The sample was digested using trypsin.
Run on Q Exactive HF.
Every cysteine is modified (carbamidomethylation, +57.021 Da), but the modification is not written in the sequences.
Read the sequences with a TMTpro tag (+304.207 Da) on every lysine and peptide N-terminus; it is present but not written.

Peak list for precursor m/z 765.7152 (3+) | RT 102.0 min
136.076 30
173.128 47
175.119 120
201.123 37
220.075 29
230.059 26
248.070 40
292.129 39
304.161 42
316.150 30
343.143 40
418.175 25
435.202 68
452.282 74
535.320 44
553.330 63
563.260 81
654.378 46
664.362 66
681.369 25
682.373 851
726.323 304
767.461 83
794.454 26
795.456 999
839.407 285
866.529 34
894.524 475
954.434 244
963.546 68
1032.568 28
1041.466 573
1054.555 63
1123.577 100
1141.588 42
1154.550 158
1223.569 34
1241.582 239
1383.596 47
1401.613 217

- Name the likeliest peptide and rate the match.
  FTELVCSLSDIYQMER, 99%

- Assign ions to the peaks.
  175.119	y1
304.161	y2
435.202	y3
563.260	y4
726.323	y5
839.407	y6
954.434	y7
1041.466	y8
1154.550	y9
1241.582	y10
1401.613	y11
452.282	b1
553.330	b2
682.373	b3
795.456	b4
894.524	b5
1054.555	b6
1141.588	b7
418.175	y3-NH3
1223.569	y10-H2O
1383.596	y11-H2O
535.320	b2-H2O
664.362	b3-H2O
1123.577	b7-H2O
654.378	a3
767.461	a4
866.529	a5
173.128	internal SL-CO
201.123	internal SL
220.075	internal CS-CO
230.059	internal CS-H2O
248.070	internal CS
292.129	internal YQ
316.150	internal LSD
136.076	imm. Y

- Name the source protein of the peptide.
  Protein-tyrosine kinase 2-beta (Ptk2b, P70600), residues 672 to 687.